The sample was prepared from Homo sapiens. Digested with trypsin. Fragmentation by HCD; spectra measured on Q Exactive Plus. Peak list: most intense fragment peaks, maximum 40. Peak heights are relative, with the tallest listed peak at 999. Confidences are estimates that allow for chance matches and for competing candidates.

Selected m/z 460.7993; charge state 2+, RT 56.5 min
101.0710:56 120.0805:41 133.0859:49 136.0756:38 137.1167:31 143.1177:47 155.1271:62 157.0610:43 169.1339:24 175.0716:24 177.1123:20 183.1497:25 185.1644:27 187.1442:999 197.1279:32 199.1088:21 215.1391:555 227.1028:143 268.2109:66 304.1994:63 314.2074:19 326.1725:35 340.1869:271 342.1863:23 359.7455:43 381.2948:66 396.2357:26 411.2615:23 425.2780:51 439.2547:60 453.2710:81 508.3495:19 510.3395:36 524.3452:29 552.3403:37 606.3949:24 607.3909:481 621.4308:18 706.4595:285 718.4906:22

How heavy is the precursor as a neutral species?
In daltons, 919.584, from (m/z − 1.00728) × 2.

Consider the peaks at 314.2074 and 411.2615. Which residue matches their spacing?
With a residue mass of 97.0528, proline (P) matches the gap of 97.0541.

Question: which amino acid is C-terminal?
K, lysine.

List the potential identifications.
TLVPELIK[+8.0142]
Probability: 99%

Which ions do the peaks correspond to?
y1: 155.1271
y2: 268.2109
y3: 381.2948
y4: 510.3395
y5: 607.3909
y5++: 304.1994
y6: 706.4595
b2: 215.1391
b3: 314.2074
b4: 411.2615
y1-H2O: 137.1167
b2-H2O: 197.1279
a2: 187.1442
internal-PE-CO: 199.1088
internal-PE: 227.1028
internal-VPE: 326.1725
internal-PEL: 340.1869
internal-LVPE: 439.2547
internal-PELI: 453.2710